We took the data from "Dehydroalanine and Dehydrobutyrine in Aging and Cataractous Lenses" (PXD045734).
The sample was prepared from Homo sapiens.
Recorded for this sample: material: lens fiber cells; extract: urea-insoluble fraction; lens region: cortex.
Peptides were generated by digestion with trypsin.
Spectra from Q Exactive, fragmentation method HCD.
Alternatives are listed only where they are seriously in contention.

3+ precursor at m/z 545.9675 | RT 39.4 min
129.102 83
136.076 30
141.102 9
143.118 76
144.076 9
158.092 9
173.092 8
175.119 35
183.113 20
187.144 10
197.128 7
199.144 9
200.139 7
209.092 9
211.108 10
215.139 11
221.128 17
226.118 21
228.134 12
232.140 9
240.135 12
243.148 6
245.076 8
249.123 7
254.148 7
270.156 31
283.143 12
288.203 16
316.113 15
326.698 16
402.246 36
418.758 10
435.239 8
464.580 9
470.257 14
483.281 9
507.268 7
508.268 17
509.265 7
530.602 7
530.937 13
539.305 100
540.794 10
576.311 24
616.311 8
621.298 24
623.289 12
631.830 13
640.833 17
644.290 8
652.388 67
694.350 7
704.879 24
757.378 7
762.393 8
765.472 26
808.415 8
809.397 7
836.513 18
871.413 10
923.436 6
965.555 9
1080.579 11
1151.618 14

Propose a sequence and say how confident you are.
* LNKEADEALLHNLR: confident

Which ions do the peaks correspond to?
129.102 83 ?
136.076 30 ?
141.102 9 ?
143.118 76 ?
144.076 9 ?
158.092 9 y1-NH3+
173.092 8 ?
175.119 35 y1+
183.113 20 ?
187.144 10 ?
197.128 7 ?
199.144 9 ?
200.139 7 a2+
209.092 9 ?
211.108 10 b2-NH3+
215.139 11 ?
221.128 17 ?
226.118 21 ?
228.134 12 b2+
232.140 9 ?
240.135 12 ?
243.148 6 ?
245.076 8 int DE
249.123 7 ?
254.148 7 ?
270.156 31 y4++
283.143 12 ?
288.203 16 y2+
316.113 15 int EAD
326.698 16 y5++
402.246 36 y3+
418.758 10 y7++
435.239 8 ?
464.580 9 ?
470.257 14 y12+++
483.281 9 y8++
507.268 7 ?
508.268 17 y13+++
509.265 7 ?
530.602 7 ?
530.937 13 ?
539.305 100 y4+
540.794 10 y9++
576.311 24 y10++
616.311 8 ?
621.298 24 ?
623.289 12 ?
631.830 13 y11-H2O++
640.833 17 y11++
644.290 8 ?
652.388 67 y5+
694.350 7 ?
704.879 24 y12++
757.378 7 ?
762.393 8 ?
765.472 26 y6+
808.415 8 ?
809.397 7 ?
836.513 18 y7+
871.413 10 b8+
923.436 6 ?
965.555 9 y8+
1080.579 11 y9+
1151.618 14 y10+